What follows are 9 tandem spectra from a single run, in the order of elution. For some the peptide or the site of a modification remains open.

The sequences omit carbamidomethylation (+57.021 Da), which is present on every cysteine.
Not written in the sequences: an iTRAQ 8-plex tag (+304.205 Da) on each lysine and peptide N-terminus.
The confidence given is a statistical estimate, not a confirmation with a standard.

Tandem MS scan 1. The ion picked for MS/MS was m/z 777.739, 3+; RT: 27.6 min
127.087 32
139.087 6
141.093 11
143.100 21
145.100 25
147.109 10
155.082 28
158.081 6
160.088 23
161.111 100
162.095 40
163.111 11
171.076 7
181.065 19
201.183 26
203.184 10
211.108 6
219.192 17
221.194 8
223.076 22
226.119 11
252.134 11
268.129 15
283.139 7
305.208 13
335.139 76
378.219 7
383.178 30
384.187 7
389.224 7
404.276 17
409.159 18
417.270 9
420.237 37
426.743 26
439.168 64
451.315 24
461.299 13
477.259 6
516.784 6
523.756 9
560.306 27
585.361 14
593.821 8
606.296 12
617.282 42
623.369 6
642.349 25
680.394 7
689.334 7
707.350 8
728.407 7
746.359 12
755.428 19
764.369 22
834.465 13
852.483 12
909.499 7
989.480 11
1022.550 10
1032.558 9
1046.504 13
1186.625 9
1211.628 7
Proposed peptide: N[+0.9840]GETGPQGPPGPTGPGGDK at M+2 (fairly high, 85%); alternatively other (very low, 15%)
Ions assigned:
127.087 32 ?
139.087 6 ?
141.093 11 ?
143.100 21 ?
145.100 25 ?
147.109 10 ?
155.082 28 ?
158.081 6 ?
160.088 23 ?
161.111 100 ?
162.095 40 ?
163.111 11 ?
171.076 7 ?
181.065 19 ?
201.183 26 ?
203.184 10 ?
211.108 6 ?
219.192 17 ?
221.194 8 ?
223.076 22 ?
226.119 11 ?
252.134 11 internal GPP
268.129 15 ?
283.139 7 internal GPQ
305.208 13 ?
335.139 76 ?
378.219 7 ?
383.178 30 ?
384.187 7 internal TGPQ
389.224 7 y5++
404.276 17 ?
409.159 18 ?
417.270 9 ?
420.237 37 b1
426.743 26 ?
439.168 64 ?
451.315 24 y1
461.299 13 ?
477.259 6 b2
516.784 6 y8++
523.756 9 ?
560.306 27 ?
585.361 14 ?
593.821 8 y10++
606.296 12 b3
617.282 42 ?
623.369 6 y3
642.349 25 y11++
680.394 7 y4
689.334 7 b4-H2O
707.350 8 b4
728.407 7 ?
746.359 12 b5-H2O
755.428 19 ?
764.369 22 b5
834.465 13 y6
852.483 12 ?
909.499 7 ?
989.480 11 b7
1022.550 10 ?
1032.558 9 y8
1046.504 13 b8
1186.625 9 y10
1211.628 7 ?

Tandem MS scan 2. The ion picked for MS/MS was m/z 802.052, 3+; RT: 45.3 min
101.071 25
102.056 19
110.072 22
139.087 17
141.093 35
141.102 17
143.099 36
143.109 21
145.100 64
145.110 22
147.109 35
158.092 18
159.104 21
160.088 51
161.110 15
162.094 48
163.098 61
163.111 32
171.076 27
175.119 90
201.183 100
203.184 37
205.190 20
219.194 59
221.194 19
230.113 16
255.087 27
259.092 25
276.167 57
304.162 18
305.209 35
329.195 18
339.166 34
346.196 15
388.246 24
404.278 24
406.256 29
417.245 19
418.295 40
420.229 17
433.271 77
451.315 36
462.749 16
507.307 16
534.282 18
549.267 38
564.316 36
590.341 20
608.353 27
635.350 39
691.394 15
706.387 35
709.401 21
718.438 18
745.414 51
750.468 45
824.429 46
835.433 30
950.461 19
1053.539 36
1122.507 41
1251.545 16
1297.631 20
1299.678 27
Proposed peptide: TTTTN[+0.9840]TQVEGDDEAAFLER at M+1 (fairly high, 85%); alternatively other (very low, 15%)
Ions assigned:
101.071 25 Q immonium
102.056 19 E immonium
110.072 22 ?
139.087 17 ?
141.093 35 ?
141.102 17 ?
143.099 36 ?
143.109 21 ?
145.100 64 ?
145.110 22 ?
147.109 35 ?
158.092 18 y1-NH3
159.104 21 ?
160.088 51 ?
161.110 15 ?
162.094 48 ?
163.098 61 ?
163.111 32 ?
171.076 27 ?
175.119 90 y1
201.183 100 ?
203.184 37 ?
205.190 20 ?
219.194 59 ?
221.194 19 ?
230.113 16 ?
255.087 27 ?
259.092 25 ?
276.167 57 ?
304.162 18 y2
305.209 35 ?
329.195 18 ?
339.166 34 ?
346.196 15 ?
388.246 24 ?
404.278 24 ?
406.256 29 b1
417.245 19 y3
418.295 40 ?
420.229 17 ?
433.271 77 ?
451.315 36 ?
462.749 16 ?
507.307 16 b2
534.282 18 ?
549.267 38 ?
564.316 36 y4
590.341 20 b3-H2O
608.353 27 b3
635.350 39 y5
691.394 15 b4-H2O
706.387 35 y6
709.401 21 b4
718.438 18 ?
745.414 51 ?
750.468 45 ?
824.429 46 b5
835.433 30 y7
950.461 19 y8
1053.539 36 b7
1122.507 41 y10
1251.545 16 y11
1297.631 20 ?
1299.678 27 ?

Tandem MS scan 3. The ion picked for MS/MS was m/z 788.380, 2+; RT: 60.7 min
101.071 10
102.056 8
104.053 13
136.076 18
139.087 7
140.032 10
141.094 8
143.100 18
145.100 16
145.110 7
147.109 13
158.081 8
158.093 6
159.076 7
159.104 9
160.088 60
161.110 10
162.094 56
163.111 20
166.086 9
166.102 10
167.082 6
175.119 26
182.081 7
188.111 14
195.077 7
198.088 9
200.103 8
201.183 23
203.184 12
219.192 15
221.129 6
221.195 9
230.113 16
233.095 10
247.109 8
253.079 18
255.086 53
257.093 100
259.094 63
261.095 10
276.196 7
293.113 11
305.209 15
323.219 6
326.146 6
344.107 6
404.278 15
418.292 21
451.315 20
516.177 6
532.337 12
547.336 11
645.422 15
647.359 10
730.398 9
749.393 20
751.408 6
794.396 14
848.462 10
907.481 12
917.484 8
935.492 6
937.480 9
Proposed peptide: LESDVSAQMEY (medium, 75%); alternatively other (very low, 25%)
Ions assigned:
101.071 10 Q immonium
102.056 8 E immonium
104.053 13 M immonium
136.076 18 Y immonium
139.087 7 ?
140.032 10 ?
141.094 8 ?
143.100 18 ?
145.100 16 ?
145.110 7 ?
147.109 13 ?
158.081 8 ?
158.093 6 ?
159.076 7 ?
159.104 9 ?
160.088 60 ?
161.110 10 ?
162.094 56 ?
163.111 20 ?
166.086 9 ?
166.102 10 ?
167.082 6 ?
175.119 26 ?
182.081 7 y1
188.111 14 ?
195.077 7 ?
198.088 9 ?
200.103 8 ?
201.183 23 ?
203.184 12 ?
219.192 15 ?
221.129 6 ?
221.195 9 ?
230.113 16 ?
233.095 10 ?
247.109 8 ?
253.079 18 ?
255.086 53 ?
257.093 100 ?
259.094 63 ?
261.095 10 ?
276.196 7 ?
293.113 11 y2-H2O
305.209 15 whole tag
323.219 6 ?
326.146 6 ?
344.107 6 ?
404.278 15 ?
418.292 21 b1
451.315 20 ?
516.177 6 ?
532.337 12 ?
547.336 11 b2
645.422 15 ?
647.359 10 ?
730.398 9 ?
749.393 20 b4
751.408 6 ?
794.396 14 ?
848.462 10 b5
907.481 12 ?
917.484 8 b6-H2O
935.492 6 b6
937.480 9 ?

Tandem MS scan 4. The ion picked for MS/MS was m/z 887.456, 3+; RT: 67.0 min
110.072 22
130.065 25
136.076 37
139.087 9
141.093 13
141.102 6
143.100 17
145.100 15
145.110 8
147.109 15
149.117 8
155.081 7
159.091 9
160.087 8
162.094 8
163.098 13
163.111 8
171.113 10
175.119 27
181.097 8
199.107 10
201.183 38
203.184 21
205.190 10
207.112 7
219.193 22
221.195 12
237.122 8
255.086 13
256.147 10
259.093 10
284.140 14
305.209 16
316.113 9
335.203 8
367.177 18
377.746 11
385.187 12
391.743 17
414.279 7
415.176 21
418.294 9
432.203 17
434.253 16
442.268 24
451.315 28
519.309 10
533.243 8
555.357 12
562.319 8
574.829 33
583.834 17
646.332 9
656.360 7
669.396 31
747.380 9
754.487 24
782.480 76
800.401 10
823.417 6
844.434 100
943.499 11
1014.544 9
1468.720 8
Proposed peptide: HLGGIPWTYAEDAVPTLTPCR at M+2 (high, 99%)
Ions assigned:
110.072 22 H immonium
130.065 25 ?
136.076 37 Y immonium
139.087 9 ?
141.093 13 ?
141.102 6 ?
143.100 17 ?
145.100 15 ?
145.110 8 ?
147.109 15 ?
149.117 8 ?
155.081 7 ?
159.091 9 W immonium
160.087 8 ?
162.094 8 ?
163.098 13 ?
163.111 8 ?
171.113 10 internal LG
175.119 27 y1
181.097 8 internal PT-H2O
199.107 10 internal PT
201.183 38 ?
203.184 21 ?
205.190 10 ?
207.112 7 ?
219.193 22 ?
221.195 12 ?
237.122 8 ?
255.086 13 ?
256.147 10 ?
259.093 10 ?
284.140 14 internal PW
305.209 16 whole tag
316.113 9 internal AED
335.203 8 b4++
367.177 18 internal PWT-H2O
377.746 11 ?
385.187 12 internal PWT
391.743 17 b5++
414.279 7 a1
415.176 21 y3-NH3
418.294 9 ?
432.203 17 y3
434.253 16 ?
442.268 24 b1
451.315 28 ?
519.309 10 ?
533.243 8 y4
555.357 12 b2
562.319 8 ?
574.829 33 b8-H2O++
583.834 17 b8++
646.332 9 y5
656.360 7 b9-H2O++
669.396 31 b4
747.380 9 y6
754.487 24 a5
782.480 76 b5
800.401 10 ?
823.417 6 ?
844.434 100 y7
943.499 11 y8
1014.544 9 y9
1468.720 8 ?

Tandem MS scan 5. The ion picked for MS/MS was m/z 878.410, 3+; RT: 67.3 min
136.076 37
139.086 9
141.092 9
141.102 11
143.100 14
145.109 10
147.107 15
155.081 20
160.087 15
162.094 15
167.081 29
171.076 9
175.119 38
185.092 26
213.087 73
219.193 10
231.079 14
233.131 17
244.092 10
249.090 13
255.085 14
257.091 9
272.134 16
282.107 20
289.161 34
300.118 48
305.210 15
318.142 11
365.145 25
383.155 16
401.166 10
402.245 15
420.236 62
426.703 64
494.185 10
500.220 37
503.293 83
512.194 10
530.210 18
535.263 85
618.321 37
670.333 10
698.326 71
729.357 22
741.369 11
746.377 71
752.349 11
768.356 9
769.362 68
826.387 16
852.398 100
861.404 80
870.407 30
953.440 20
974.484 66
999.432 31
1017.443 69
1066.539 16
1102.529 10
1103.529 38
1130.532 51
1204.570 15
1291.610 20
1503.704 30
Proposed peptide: N[+0.9840]DYATM[+15.9949]LPDSTEIDQDTINR (high, 99%)
Ions assigned:
136.076 37 Y immonium
139.086 9 ?
141.092 9 ?
141.102 11 ?
143.100 14 ?
145.109 10 ?
147.107 15 ?
155.081 20 ?
160.087 15 ?
162.094 15 ?
167.081 29 ?
171.076 9 ?
175.119 38 y1
185.092 26 internal PD-CO
213.087 73 internal PD
219.193 10 ?
231.079 14 internal TM[+15.9949]-H2O
233.131 17 ?
244.092 10 internal DQ
249.090 13 internal TM[+15.9949]
255.085 14 ?
257.091 9 ?
272.134 16 y2-NH3
282.107 20 internal PDS-H2O
289.161 34 y2
300.118 48 internal PDS
305.210 15 whole tag
318.142 11 ?
365.145 25 ?
383.155 16 ?
401.166 10 internal PDST
402.245 15 y3
420.236 62 b1
426.703 64 ?
494.185 10 ?
500.220 37 ?
503.293 83 y4
512.194 10 ?
530.210 18 internal PDSTE
535.263 85 b2
618.321 37 y5
670.333 10 a3
698.326 71 b3
729.357 22 y6-NH3
741.369 11 a4
746.377 71 y6
752.349 11 y13++
768.356 9 ?
769.362 68 b4
826.387 16 ?
852.398 100 b5-H2O
861.404 80 y7
870.407 30 b5
953.440 20 ?
974.484 66 y8
999.432 31 b6-H2O
1017.443 69 b6
1066.539 16 b7-CH4SO
1102.529 10 ?
1103.529 38 y9
1130.532 51 b7
1204.570 15 y10
1291.610 20 y11
1503.704 30 y13

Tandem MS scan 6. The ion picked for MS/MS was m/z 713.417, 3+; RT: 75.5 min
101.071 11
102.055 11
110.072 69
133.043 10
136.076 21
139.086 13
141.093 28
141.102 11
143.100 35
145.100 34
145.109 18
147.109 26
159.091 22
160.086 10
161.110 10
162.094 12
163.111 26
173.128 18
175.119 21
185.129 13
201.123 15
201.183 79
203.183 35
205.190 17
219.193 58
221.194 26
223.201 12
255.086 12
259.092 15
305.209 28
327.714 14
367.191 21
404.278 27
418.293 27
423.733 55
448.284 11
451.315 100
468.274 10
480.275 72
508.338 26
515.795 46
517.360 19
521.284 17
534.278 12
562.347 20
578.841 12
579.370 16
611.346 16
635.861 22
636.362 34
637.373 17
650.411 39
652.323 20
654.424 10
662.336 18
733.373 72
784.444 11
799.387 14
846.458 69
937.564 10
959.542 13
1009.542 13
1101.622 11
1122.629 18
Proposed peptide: NDGAAILAAVSSIAQK at M+1 (high, 99%)
Ions assigned:
101.071 11 Q immonium
102.055 11 ?
110.072 69 ?
133.043 10 ?
136.076 21 ?
139.086 13 ?
141.093 28 ?
141.102 11 ?
143.100 35 ?
145.100 34 ?
145.109 18 ?
147.109 26 ?
159.091 22 ?
160.086 10 ?
161.110 10 ?
162.094 12 ?
163.111 26 ?
173.128 18 ?
175.119 21 ?
185.129 13 ?
201.123 15 ?
201.183 79 ?
203.183 35 ?
205.190 17 ?
219.193 58 ?
221.194 26 ?
223.201 12 ?
255.086 12 ?
259.092 15 ?
305.209 28 whole tag
327.714 14 ?
367.191 21 ?
404.278 27 ?
418.293 27 ?
423.733 55 ?
448.284 11 ?
451.315 100 y1
468.274 10 ?
480.275 72 ?
508.338 26 ?
515.795 46 ?
517.360 19 ?
521.284 17 ?
534.278 12 b2
562.347 20 y2-NH3
578.841 12 ?
579.370 16 y2
611.346 16 ?
635.861 22 ?
636.362 34 ?
637.373 17 ?
650.411 39 y3
652.323 20 ?
654.424 10 ?
662.336 18 b4
733.373 72 b5
784.444 11 ?
799.387 14 ?
846.458 69 b6
937.564 10 y6
959.542 13 b7
1009.542 13 ?
1101.622 11 b9
1122.629 18 ?

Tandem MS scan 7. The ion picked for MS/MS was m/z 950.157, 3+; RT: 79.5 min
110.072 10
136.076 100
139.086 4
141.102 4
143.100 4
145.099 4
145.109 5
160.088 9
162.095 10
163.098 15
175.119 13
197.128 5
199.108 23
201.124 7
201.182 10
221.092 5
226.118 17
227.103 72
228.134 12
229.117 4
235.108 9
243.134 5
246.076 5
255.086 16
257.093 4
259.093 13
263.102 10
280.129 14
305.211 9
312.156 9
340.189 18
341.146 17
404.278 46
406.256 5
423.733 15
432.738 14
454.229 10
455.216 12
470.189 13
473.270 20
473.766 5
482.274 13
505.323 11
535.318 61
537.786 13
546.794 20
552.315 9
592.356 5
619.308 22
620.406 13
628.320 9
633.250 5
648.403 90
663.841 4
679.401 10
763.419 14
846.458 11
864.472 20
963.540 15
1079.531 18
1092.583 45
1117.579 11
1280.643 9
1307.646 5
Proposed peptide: TVSGNTVEYALTDLEPATEYTLR at M+1 (high, 99%)
Ions assigned:
110.072 10 ?
136.076 100 Y immonium
139.086 4 ?
141.102 4 ?
143.100 4 ?
145.099 4 ?
145.109 5 ?
160.088 9 ?
162.095 10 ?
163.098 15 ?
175.119 13 y1
197.128 5 ?
199.108 23 ?
201.124 7 ?
201.182 10 ?
221.092 5 ?
226.118 17 ?
227.103 72 ?
228.134 12 ?
229.117 4 ?
235.108 9 ?
243.134 5 ?
246.076 5 ?
255.086 16 ?
257.093 4 ?
259.093 13 ?
263.102 10 ?
280.129 14 ?
305.211 9 whole tag
312.156 9 ?
340.189 18 internal LEP
341.146 17 ?
404.278 46 ?
406.256 5 b1
423.733 15 ?
432.738 14 ?
454.229 10 ?
455.216 12 internal DLEP
470.189 13 ?
473.270 20 ?
473.766 5 ?
482.274 13 ?
505.323 11 b2
535.318 61 ?
537.786 13 ?
546.794 20 ?
552.315 9 y4
592.356 5 b3
619.308 22 ?
620.406 13 ?
628.320 9 ?
633.250 5 ?
648.403 90 ?
663.841 4 ?
679.401 10 ?
763.419 14 b5
846.458 11 b6-H2O
864.472 20 b6
963.540 15 b7
1079.531 18 y9
1092.583 45 b8
1117.579 11 ?
1280.643 9 ?
1307.646 5 y11

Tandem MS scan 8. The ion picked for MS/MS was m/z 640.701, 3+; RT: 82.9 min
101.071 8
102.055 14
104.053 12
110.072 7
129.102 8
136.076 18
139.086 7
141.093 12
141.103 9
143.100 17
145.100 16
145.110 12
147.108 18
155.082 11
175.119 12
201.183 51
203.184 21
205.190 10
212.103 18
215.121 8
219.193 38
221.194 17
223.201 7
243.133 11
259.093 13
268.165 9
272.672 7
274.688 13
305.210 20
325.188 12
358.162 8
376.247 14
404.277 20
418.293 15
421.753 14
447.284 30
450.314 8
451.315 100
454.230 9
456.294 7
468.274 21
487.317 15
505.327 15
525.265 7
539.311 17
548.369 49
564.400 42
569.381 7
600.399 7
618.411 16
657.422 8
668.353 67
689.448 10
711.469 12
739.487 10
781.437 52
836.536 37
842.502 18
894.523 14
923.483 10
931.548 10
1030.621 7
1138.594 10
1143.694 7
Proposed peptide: YAELLEDAFLK (high, 99%)
Ions assigned:
101.071 8 ?
102.055 14 E immonium
104.053 12 ?
110.072 7 ?
129.102 8 ?
136.076 18 Y immonium
139.086 7 ?
141.093 12 ?
141.103 9 ?
143.100 17 ?
145.100 16 ?
145.110 12 ?
147.108 18 ?
155.082 11 ?
175.119 12 ?
201.183 51 ?
203.184 21 ?
205.190 10 ?
212.103 18 ?
215.121 8 ?
219.193 38 ?
221.194 17 ?
223.201 7 ?
243.133 11 ?
259.093 13 ?
268.165 9 ?
272.672 7 ?
274.688 13 ?
305.210 20 whole tag
325.188 12 ?
358.162 8 internal LED
376.247 14 ?
404.277 20 ?
418.293 15 ?
421.753 14 ?
447.284 30 ?
450.314 8 ?
451.315 100 y1
454.230 9 ?
456.294 7 ?
468.274 21 b1
487.317 15 ?
505.327 15 ?
525.265 7 ?
539.311 17 b2
548.369 49 ?
564.400 42 y2
569.381 7 ?
600.399 7 ?
618.411 16 ?
657.422 8 ?
668.353 67 b3
689.448 10 ?
711.469 12 y3
739.487 10 ?
781.437 52 b4
836.536 37 ?
842.502 18 ?
894.523 14 b5
923.483 10 ?
931.548 10 ?
1030.621 7 ?
1138.594 10 b7
1143.694 7 ?

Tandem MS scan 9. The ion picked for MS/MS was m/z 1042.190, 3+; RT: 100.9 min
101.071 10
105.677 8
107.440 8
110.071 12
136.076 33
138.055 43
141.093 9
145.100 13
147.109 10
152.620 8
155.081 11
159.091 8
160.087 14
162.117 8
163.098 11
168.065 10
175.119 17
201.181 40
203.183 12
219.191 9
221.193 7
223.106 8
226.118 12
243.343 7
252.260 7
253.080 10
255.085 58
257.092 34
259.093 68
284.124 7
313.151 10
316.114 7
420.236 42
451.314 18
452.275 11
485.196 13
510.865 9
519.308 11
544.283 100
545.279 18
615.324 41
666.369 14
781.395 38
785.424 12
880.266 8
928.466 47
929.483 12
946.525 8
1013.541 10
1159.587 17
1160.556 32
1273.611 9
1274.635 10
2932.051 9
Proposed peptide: DVFDFIPGSDQLNVISCQGLAPSQGR (fairly high, 90%)
Ions assigned:
101.071 10 Q immonium
105.677 8 ?
107.440 8 ?
110.071 12 ?
136.076 33 ?
138.055 43 ?
141.093 9 ?
145.100 13 ?
147.109 10 ?
152.620 8 ?
155.081 11 ?
159.091 8 ?
160.087 14 ?
162.117 8 ?
163.098 11 ?
168.065 10 ?
175.119 17 y1
201.181 40 ?
203.183 12 ?
219.191 9 ?
221.193 7 ?
223.106 8 ?
226.118 12 ?
243.343 7 ?
252.260 7 ?
253.080 10 ?
255.085 58 ?
257.092 34 ?
259.093 68 ?
284.124 7 ?
313.151 10 internal PSQ
316.114 7 ?
420.236 42 b1
451.314 18 ?
452.275 11 ?
485.196 13 internal PGSDQ
510.865 9 ?
519.308 11 b2
544.283 100 y5
545.279 18 ?
615.324 41 y6
666.369 14 b3
781.395 38 b4
785.424 12 y8
880.266 8 ?
928.466 47 b5
929.483 12 ?
946.525 8 ?
1013.541 10 ?
1159.587 17 ?
1160.556 32 y11
1273.611 9 y12
1274.635 10 ?
2932.051 9 ?

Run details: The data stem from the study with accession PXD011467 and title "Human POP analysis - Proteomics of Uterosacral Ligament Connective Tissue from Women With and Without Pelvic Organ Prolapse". Species of origin: Homo sapiens. Conditions of this sample: material: uterosacral ligament connective tissue. Proteins were subjected to digestion with trypsin. The instrument was Q Exactive.